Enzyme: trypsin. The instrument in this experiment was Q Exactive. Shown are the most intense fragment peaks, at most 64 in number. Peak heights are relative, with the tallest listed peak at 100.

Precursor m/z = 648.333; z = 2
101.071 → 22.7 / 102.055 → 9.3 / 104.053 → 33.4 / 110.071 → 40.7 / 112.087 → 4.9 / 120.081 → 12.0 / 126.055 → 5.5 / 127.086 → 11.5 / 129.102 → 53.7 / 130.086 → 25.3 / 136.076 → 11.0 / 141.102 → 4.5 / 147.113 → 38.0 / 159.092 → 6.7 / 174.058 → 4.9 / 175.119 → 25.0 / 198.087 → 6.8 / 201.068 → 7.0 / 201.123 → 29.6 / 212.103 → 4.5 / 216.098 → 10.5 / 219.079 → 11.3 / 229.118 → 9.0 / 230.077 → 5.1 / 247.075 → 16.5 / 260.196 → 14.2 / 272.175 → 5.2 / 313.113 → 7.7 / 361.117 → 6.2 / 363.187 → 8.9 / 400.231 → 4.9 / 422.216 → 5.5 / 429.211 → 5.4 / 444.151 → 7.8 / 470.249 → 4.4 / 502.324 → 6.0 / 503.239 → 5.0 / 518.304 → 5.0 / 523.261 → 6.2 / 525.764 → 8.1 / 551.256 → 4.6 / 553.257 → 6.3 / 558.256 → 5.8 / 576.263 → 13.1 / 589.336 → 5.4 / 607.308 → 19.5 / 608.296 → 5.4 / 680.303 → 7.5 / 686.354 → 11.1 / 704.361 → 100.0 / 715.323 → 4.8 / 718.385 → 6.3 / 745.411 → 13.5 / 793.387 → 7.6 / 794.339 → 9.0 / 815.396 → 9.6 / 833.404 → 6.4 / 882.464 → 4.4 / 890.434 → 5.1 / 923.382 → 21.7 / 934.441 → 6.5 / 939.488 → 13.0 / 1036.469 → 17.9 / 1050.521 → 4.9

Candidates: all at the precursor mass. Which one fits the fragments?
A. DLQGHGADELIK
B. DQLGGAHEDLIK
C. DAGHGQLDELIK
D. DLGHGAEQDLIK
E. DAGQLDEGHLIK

Option: A; peptide: DLQGHGADELIK.

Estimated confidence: 0.99
Fragment matches:
  129.102 y1-H2O
  110.071 imm(H)
  147.113 y1
  201.123 a2
  130.086 y1-NH3
  101.071 imm(Q)
  923.382 b9
  1036.469 b10
  260.196 y2
  745.411 y7
  939.488 y9
  102.055 imm(E)
  229.118 b2
  794.339 b8
  525.764 y10-NH3^2
  523.261 a5
  502.324 y4
  1050.521 y10-NH3
  551.256 b5
  470.249 y9^2
  882.464 y8
Likely interfering peptide: MDNTEPPFSEK/2 at m/z 647.78, with b2 247.075, b3 361.117, y3 363.187, y5 607.308, y6 704.361, y7 833.404